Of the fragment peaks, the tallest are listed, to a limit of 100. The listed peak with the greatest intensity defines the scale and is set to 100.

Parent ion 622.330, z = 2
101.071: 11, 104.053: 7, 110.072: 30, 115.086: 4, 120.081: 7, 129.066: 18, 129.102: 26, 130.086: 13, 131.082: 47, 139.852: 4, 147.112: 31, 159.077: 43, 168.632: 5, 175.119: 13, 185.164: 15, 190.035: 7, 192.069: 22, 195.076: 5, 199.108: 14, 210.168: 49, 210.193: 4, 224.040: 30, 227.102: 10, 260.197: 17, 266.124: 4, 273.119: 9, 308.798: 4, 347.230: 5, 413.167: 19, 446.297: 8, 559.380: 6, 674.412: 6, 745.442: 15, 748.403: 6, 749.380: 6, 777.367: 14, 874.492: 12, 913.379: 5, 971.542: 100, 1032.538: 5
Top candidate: SANPEADLSVLK (confidence 0.99)
Elemental formula: C53H90N14O20
Theoretical neutral mass: 1242.6456 Da
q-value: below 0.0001
From protein: Phosphatase YwpJ (ywpJ, P94592)
Position in protein: 128-139
Residues whose order the peaks leave open: S1-A2, S9-V10
Peak annotations: 147.112 (y1+), 260.197 (y2+), 446.297 (y4+), 559.380 (y5+), 674.412 (y6+), 745.442 (y7+), 874.492 (y8+), 971.542 (y9+), 159.077 (b2+), 273.119 (b3+), 129.102 (y1-H2O+), 130.086 (y1-NH3+), 131.082 (a2+), 199.108 (internal-PE-CO), 227.102 (internal-PE), 413.167 (internal-PEAD)

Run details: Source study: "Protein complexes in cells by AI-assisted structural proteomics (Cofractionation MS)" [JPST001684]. The sample is from Bacillus subtilis subsp. subtilis str. 168. The sample: strain: 168. The protease here was trypsin. MS instrument: Q Exactive.